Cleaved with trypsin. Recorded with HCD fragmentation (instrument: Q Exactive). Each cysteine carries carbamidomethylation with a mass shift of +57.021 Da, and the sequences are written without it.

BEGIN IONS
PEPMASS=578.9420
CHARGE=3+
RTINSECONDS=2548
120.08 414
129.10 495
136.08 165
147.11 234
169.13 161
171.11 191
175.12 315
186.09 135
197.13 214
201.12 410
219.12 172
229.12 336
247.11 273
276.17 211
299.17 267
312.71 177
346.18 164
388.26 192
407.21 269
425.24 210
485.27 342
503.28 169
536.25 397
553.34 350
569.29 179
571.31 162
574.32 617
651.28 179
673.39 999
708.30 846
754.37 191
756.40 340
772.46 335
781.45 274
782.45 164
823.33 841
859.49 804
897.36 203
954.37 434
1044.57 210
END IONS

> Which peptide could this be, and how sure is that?
VEKPVVEMDGDEMTR
Assignment confidence: 99%
Could also be: -

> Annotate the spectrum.
175.12 is y1, 201.12 is a2, 229.12 is b2, 276.17 is y2, 407.21 is y3, 425.24 is int PVVE, 536.25 is y4, 553.34 is b5, 651.28 is y5, 708.30 is y6, 781.45 is b7, 823.33 is y7, 954.37 is y8

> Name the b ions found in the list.
b2, b5 and b7.